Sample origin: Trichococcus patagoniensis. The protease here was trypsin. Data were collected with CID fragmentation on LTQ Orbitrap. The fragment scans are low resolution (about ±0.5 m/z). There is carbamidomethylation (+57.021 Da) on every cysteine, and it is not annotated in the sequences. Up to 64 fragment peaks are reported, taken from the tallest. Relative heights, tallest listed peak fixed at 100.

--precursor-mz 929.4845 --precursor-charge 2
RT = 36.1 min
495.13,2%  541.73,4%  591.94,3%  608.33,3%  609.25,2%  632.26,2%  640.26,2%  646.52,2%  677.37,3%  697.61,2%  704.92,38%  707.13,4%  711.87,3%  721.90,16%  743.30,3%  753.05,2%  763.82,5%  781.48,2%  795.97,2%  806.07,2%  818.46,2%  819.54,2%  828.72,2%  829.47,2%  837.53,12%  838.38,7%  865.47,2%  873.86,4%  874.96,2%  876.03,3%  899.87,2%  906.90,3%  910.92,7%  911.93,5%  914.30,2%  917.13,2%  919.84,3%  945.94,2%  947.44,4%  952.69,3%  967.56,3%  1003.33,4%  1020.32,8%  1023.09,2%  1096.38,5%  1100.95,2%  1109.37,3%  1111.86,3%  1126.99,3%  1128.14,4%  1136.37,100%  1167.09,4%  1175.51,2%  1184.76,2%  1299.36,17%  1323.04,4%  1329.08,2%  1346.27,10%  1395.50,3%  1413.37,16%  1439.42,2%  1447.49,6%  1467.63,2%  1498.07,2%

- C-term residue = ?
  The residue is lysine (K).

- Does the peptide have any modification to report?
  No modifications to list.

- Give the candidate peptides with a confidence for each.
  ALFLNYPSNPTGATYTK - 90%

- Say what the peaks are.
  1136.37 → y_11
1299.36 → y_12
1413.37 → y_13
707.13 → y_13++
763.82 → y_14++
837.53 → y_15++
721.90 → b_6
1020.32 → b_9
1346.27 → b_13
1447.49 → b_14
495.13 → y_4-NH3
1395.50 → y_13-H2O
704.92 → b_6-NH3
1003.33 → b_9-NH3

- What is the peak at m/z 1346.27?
  The peak at m/z 1346.27 comes from b_13, that is, the first 13 residues (ALFLNYPSNPTGA), charge 1+.

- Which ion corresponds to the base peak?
  Peak at m/z 1136.37, assigned y_11: the last 11 residues (PSNPTGATYTK), charge 1+.

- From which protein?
  Aminotransferase (C8U37_11723, A0A2T5IF34), residues 166 to 182.

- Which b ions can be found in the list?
  b6, b9, b13 and b14.